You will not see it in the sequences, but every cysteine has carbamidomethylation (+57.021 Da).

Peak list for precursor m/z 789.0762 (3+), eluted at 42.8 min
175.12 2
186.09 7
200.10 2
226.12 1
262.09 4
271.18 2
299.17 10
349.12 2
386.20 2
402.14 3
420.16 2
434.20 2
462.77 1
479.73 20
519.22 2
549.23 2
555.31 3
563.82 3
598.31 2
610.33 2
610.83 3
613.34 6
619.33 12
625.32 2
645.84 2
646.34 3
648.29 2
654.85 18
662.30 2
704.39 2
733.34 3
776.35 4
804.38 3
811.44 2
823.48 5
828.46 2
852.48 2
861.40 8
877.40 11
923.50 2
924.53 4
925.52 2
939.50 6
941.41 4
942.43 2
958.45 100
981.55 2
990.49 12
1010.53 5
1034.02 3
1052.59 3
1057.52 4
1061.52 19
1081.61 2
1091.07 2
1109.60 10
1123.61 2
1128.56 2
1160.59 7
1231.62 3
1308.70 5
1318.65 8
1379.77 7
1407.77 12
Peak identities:
m/z 175.12: y1
m/z 186.09: b2
m/z 200.10: int. QA
m/z 226.12: int. PGA
m/z 271.18: a3
m/z 299.17: b3
m/z 386.20: b4
m/z 462.77: b9^2
m/z 479.73: y9^2
m/z 555.31: b11^2
m/z 610.33: b12-H2O^2
m/z 610.83: b12-NH3^2
m/z 613.34: b6
m/z 619.33: b12^2
m/z 645.84: b13-H2O^2
m/z 646.34: b13-NH3^2
m/z 654.85: b13^2
m/z 662.30: y5
m/z 704.39: b14^2
m/z 733.34: y6
m/z 804.38: y7
m/z 823.48: b8
m/z 861.40: y8
m/z 924.53: b9
m/z 958.45: y9
m/z 981.55: b10
m/z 1034.02: y20^2
m/z 1057.52: y10
m/z 1081.61: a11
m/z 1109.60: b11
m/z 1128.56: y11
m/z 1308.70: b13
m/z 1379.77: a14
m/z 1407.77: b14
Top candidate: NALSARPITGQQAVPGAANMQNR - 0.99
Formula: C97H165N35O32S
Share of listed intensity explained: 69%
Cleavages seen: 16 of 22
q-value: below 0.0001
Protein match: Polyadenylate-binding protein (100113726, A0A7M7J6Q0)
Position in protein: 473-495
Stretches of unproven order: N1-A2, A5-R6, P7-I8, N19-N22

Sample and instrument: Organism: Nasonia vitripennis. enzyme=trypsin. MS instrument: Q Exactive HF.